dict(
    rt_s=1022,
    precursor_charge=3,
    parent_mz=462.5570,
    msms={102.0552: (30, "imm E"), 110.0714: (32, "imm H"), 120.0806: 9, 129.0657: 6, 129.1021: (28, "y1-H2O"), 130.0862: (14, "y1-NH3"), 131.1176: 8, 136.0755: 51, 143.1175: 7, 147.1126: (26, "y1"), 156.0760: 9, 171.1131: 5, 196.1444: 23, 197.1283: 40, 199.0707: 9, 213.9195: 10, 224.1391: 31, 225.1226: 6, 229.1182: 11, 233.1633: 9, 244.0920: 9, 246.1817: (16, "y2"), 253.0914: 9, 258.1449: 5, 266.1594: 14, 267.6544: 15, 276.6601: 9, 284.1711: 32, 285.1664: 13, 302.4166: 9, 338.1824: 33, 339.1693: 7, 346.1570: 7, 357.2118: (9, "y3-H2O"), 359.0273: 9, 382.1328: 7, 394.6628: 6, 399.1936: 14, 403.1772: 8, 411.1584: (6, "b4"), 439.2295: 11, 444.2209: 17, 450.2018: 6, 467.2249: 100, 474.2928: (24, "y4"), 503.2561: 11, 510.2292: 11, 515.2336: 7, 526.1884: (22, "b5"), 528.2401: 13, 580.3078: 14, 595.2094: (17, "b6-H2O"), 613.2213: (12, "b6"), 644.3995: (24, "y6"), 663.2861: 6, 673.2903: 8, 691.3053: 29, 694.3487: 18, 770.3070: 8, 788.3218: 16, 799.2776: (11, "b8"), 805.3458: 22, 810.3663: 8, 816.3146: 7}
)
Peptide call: HGN[+0.9840]TDSEGIVEVK - 95%
PTMs: deamidation on N3 | Backbone bonds with an ion: 8 of 12 | Species: Homo sapiens

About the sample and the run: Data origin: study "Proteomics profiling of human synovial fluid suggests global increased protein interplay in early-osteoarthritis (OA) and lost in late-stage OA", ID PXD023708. The sample was prepared from Homo sapiens. The sample: material: synovial fluid; clinical group: knee osteoarthritis. The protein sample was treated with trypsin for digestion. Spectra were recorded on Q Exactive HF-X using HCD fragmentation.